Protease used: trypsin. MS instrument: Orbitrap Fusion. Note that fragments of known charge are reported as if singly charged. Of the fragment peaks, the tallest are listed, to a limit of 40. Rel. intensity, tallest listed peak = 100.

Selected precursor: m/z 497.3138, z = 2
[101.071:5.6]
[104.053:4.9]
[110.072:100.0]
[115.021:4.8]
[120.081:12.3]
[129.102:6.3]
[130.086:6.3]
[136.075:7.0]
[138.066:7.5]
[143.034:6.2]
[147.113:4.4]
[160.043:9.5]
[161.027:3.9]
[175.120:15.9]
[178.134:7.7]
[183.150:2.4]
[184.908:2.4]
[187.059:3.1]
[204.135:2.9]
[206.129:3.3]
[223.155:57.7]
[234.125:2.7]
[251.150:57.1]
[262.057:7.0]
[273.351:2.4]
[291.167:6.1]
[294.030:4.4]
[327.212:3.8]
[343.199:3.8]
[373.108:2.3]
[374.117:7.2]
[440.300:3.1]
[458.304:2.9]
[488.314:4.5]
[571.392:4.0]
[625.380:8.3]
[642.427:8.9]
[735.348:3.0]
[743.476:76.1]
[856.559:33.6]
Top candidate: HLTAIGLLR
Assignment confidence: 99%
PTMs: none
Molecular formula: C45H80N14O11
Theoretical neutral mass: 992.6131 Da
Precursor error: -0.1 ppm
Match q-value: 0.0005
Precursor neutral mass: 992.613 Da
Ions assigned: y1 175.120, y4 458.304, y5 571.392, y6 642.427, y7 743.476, y8 856.559, b2 251.150, y4-18 440.300, a2 223.155, precursor-18(2+) 488.314, TAIG internal 343.199, imm H 110.072